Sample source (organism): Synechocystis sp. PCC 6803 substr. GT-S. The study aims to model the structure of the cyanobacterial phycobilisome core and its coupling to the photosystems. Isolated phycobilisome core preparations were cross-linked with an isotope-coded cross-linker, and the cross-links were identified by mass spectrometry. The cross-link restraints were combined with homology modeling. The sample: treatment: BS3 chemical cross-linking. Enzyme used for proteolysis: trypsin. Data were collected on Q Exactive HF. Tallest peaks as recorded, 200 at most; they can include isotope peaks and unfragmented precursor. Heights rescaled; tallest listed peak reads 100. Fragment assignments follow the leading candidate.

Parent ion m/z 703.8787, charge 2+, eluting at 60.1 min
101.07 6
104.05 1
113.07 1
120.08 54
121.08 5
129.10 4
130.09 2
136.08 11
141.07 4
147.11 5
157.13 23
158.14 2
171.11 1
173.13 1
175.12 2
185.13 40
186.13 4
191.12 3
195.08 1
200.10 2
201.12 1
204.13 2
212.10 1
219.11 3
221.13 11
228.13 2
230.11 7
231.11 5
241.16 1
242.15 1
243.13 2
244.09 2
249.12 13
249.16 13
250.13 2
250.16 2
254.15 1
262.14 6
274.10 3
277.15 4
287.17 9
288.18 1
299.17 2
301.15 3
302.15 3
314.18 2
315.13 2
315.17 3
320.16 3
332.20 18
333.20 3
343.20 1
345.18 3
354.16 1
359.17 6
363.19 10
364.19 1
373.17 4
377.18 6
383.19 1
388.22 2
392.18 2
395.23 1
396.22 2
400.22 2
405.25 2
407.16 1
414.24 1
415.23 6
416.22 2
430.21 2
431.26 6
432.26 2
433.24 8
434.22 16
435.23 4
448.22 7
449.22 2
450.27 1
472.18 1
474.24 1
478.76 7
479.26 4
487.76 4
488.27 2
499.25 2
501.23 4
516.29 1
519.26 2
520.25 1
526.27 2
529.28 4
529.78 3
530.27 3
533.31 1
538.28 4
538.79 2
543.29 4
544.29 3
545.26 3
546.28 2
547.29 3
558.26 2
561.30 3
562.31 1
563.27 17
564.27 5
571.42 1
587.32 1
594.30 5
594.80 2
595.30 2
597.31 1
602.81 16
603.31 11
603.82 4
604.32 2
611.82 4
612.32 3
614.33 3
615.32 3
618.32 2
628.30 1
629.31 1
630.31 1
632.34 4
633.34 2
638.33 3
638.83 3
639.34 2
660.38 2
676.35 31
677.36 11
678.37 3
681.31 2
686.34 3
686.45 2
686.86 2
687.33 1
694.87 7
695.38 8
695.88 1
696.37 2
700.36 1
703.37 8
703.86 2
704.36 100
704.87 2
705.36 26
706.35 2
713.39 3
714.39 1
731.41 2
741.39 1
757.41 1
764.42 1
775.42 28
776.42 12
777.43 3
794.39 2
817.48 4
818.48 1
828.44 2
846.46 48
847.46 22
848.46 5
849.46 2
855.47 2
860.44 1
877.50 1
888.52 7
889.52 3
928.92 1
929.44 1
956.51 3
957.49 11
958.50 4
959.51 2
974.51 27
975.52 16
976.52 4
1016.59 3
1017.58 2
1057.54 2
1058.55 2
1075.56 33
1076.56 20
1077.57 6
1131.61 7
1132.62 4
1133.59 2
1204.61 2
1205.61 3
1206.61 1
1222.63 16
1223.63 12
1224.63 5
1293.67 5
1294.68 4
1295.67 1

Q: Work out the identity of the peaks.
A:
y_1 147.11
y_2 262.14
y_3 363.19
y_4 434.22
y_5 563.27
y_6 676.35
y_7 775.42
y_8 846.46
y_9 974.51
y_9^2 487.76
y_10 1075.56
y_10^2 538.28
y_11 1222.63
y_11^2 611.82
y_12 1293.67
b_2 185.13
b_3 332.20
b_4 433.24
b_5 561.30
b_6 632.34
b_7 731.41
y_1-H2O 129.10
y_1-NH3 130.09
y_3-H2O 345.18
y_5-H2O 545.26
y_7-H2O 757.41
y_9-NH3 957.49
y_9-H2O^2 478.76
y_10-H2O 1057.54
y_10-H2O^2 529.28
y_11-H2O 1204.61
y_11-NH3 1205.61
y_11-H2O^2 602.81
y_12-H2O^2 638.33
b_4-H2O 415.23
b_5-H2O 543.29
b_6-H2O 614.33
b_7-H2O 713.39
b_9-NH3 956.51
a_2 157.13
a_4 405.25
a_5 533.31
p-H2O^2 694.87
int(AV) 171.11
int(AF-CO) 191.12
int(QA) 200.10
int(TQ-H2O) 212.10
int(AF) 219.11
int(FT-CO) 221.13
int(TQ) 230.11
int(FT-H2O) 231.11
int(LE) 243.13
int(FT) 249.12
int(QAV) 299.17
int(TQA) 301.15
int(AFT-H2O) 302.15
int(AFT) 320.16
int(FTQ-H2O) 359.17
int(FTQ) 377.18
int(TQAV) 400.22
int(AFTQ) 448.22
Q immonium 101.07
F immonium 120.08
F immonium 13C 121.08
a_2 13C 158.14
b_2 13C 186.13
int(FT) 13C 250.13
b_3 13C 333.20
y_3 13C 364.19
y_4 13C 435.23
int(AFTQ) 13C 449.22
y_9-H2O^2 13C 479.26
y_9^2 13C 488.27
y_10-H2O^2 13C 529.78
y_10^2 13C 538.79
b_5 13C 562.31
y_5 13C 564.27
y_11-H2O^2 13C 603.31
y_11-H2O^2 13C2 603.82
y_11-H2O^2 13C3 604.32
y_11^2 13C 612.32
b_6 13C 633.34
y_12-H2O^2 13C 638.83
y_12-H2O^2 13C2 639.34
y_6 13C 677.36
p-H2O^2 13C 695.38
p-H2O^2 13C2 695.88
b_7-H2O 13C 714.39
y_7 13C 776.42
y_7 13C2 777.43
y_8 13C 847.46
y_8 13C2 848.46
y_9-NH3 13C 958.50
y_9 13C 975.52
y_9 13C2 976.52
y_10-H2O 13C 1058.55
y_10 13C 1076.56
y_10 13C2 1077.57
y_11-NH3 13C 1206.61
y_11 13C 1223.63
y_11 13C2 1224.63
y_12 13C 1294.68
y_12 13C2 1295.67

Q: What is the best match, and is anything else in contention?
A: LAFTQAVLEATDK, 0.99

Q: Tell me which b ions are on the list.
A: b2, b3, b4, b5, b6 and b7.

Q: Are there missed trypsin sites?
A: Zero.